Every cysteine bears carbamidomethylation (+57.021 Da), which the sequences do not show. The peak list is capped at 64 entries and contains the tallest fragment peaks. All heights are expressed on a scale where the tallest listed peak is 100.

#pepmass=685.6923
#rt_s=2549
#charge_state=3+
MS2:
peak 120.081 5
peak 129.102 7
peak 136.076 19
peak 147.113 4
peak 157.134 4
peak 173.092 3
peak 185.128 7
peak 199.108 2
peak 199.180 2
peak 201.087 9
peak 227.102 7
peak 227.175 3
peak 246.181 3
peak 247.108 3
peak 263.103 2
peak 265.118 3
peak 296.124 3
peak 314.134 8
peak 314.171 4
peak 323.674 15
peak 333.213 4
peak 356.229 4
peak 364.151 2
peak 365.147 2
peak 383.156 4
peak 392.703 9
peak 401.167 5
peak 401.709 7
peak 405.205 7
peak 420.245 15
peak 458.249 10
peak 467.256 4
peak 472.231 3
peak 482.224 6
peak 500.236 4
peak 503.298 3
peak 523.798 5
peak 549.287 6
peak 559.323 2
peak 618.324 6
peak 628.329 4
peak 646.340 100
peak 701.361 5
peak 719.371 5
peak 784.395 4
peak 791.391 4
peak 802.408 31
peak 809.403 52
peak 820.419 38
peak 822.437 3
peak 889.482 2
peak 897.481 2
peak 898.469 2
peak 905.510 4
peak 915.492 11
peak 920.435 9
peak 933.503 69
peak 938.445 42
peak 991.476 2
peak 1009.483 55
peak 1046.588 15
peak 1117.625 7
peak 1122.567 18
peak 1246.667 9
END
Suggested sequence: KQVFDTTLLAEYPESSVK - 0.99
Precursor error: -1.0 ppm
Intensity explained: 94%
Protein match: Protein-lysine methyltransferase METTL21C (METTL21C, Q5VZV1)
Location: 238-255
Species: Homo sapiens
Precursor neutral mass: 2054.055 Da
Residues whose order the peaks leave open: K1-V3
Matched peaks: b(2)-H2O^2 120.081; y(1)-H2O 129.102; immonium Y 136.076; y(1) 147.113; LA-CO internal 157.134; AE-CO internal 173.092; LA internal 185.128; PE-CO internal 199.108; LL-CO internal 199.180; AE internal 201.087; PE internal 227.102; LL internal 227.175; y(2) 246.181; FD internal 263.103; PES-H2O internal 296.124; PES internal 314.134; LAE internal 314.171; y(6)^2 323.674; y(3) 333.213; b(3) 356.229; FDT internal 364.151; PESS internal 401.167; b(7)-H2O^2 401.709; y(7)^2 405.205; y(4) 420.245; b(8)-H2O^2 458.249; b(8)^2 467.256; PESSV internal 500.236; b(4) 503.298; b(9)^2 523.798; y(5) 549.287; b(5) 618.324; y(6)-H2O 628.329; y(6) 646.340; b(6)-H2O 701.361; b(6) 719.371; y(7)-H2O 791.391; b(7)-H2O 802.408; y(7) 809.403; b(7) 820.419; a(8) 905.510; b(8)-H2O 915.492; y(8)-H2O 920.435; b(8) 933.503; y(8) 938.445; y(9)-H2O 991.476; y(9) 1009.483; b(9) 1046.588; b(10) 1117.625; y(10) 1122.567; b(11) 1246.667

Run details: Sample from Homo sapiens. Precursor fragmentation: HCD.